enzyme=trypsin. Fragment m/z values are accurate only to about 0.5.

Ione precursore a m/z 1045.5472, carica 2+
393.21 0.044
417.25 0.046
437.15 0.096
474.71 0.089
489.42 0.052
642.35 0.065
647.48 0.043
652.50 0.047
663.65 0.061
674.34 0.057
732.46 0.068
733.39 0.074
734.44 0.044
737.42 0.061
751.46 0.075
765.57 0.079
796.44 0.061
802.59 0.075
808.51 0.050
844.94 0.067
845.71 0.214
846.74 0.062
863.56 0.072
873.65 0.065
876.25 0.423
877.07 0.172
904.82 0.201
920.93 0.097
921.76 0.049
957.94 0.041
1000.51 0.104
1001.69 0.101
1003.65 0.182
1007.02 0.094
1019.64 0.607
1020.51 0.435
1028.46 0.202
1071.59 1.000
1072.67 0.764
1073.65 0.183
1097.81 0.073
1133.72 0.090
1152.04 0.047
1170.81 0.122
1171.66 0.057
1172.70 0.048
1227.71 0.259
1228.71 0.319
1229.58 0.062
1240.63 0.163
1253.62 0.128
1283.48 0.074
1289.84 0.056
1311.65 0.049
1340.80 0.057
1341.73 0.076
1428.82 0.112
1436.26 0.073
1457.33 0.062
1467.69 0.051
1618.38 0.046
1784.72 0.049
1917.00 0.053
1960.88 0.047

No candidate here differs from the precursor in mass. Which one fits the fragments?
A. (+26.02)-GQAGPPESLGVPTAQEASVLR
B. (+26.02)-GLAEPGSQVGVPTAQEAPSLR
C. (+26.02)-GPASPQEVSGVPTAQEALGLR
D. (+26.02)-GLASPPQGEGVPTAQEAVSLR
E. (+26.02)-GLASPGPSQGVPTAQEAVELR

Best fit: A
b and y ions matched: 16 for A, 2 for B, 2 for C, 12 for D and 3 for E.

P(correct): 85%
Ion assignments: b(5) 437.15, b(7) 663.65, y(6) 674.34, b(8)-18 732.46, b(8)-17 733.39, b(8)-17 iso1 734.44, y(7) 802.59, b(9)-18 845.71, b(9)-18 iso1 846.74, b(9) 863.56, y(8) 873.65, y(17)(2+) 876.25, y(18)(2+) 904.82, b(11) 1019.64, b(11) iso1 1020.51, y(10) 1071.59, y(10) iso1 1072.67, y(11) 1170.81, y(11) iso1 1171.66, y(12) 1227.71, y(13) 1340.80